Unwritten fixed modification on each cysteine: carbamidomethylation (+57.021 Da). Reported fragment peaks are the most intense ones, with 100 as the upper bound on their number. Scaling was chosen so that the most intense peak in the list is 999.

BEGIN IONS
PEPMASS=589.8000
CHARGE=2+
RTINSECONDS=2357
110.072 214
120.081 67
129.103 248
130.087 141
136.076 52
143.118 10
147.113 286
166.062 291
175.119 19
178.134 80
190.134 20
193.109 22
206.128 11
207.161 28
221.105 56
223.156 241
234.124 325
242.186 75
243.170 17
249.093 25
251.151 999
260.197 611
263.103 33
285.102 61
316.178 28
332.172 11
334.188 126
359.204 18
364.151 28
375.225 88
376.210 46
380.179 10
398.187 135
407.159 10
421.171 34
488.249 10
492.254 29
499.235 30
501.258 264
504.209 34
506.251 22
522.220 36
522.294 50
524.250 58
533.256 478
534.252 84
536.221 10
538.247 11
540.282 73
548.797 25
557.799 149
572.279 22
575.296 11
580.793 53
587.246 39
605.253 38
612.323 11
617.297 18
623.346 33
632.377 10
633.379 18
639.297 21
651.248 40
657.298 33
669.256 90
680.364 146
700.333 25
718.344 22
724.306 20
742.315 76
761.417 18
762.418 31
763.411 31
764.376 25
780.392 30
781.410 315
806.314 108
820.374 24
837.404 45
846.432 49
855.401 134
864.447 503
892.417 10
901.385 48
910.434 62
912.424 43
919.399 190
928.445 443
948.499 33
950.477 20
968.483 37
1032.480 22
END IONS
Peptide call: LHM[Oxidation]TGTFDLK
Assignment confidence: 99%
Formula: C52H83N13O16S
Calculated monoisotopic mass: 1177.5801 Da
Share of listed intensity explained: 75%
Observed mass: 1177.585 Da
Order not shown by the fragments: none
Matched peaks: 110.072 (Imm-H), 120.081 (Imm-F), 129.103 (y1-H2O), 130.087 (y1-NH3), 147.113 (y1), 223.156 (a2), 242.186 (y2-H2O), 243.170 (y2-NH3), 249.093 (internal M[Oxidation]T), 251.151 (b2), 260.197 (y2), 263.103 (internal FD), 285.102 (internal HM[Oxidation]), 332.172 (y6-NH3^2), 334.188 (b3-CH4SO), 364.151 (internal TFD), 375.225 (y3), 380.179 (b3-H2O), 398.187 (b3), 407.159 (internal M[Oxidation]TGT), 421.171 (internal GTFD), 492.254 (b5-CH4SO), 499.235 (b4), 501.258 (y9-CH4SO^2), 522.294 (y4), 524.250 (y9-H2O^2), 533.256 (y9^2), 538.247 (b5-H2O), 557.799 (prec-CH4SO^2), 580.793 (prec-H2O^2), 623.346 (y5), 639.297 (b6-H2O), 657.298 (b6), 680.364 (y6), 781.410 (y7), 855.401 (b8-CH4SO), 864.447 (y8-CH4SO), 901.385 (b8-H2O), 910.434 (y8-H2O), 919.399 (b8), 928.445 (y8), 968.483 (b9-CH4SO), 1032.480 (b9)

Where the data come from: Source species: Homo sapiens. Cleaved with trypsin. These are HCD spectra.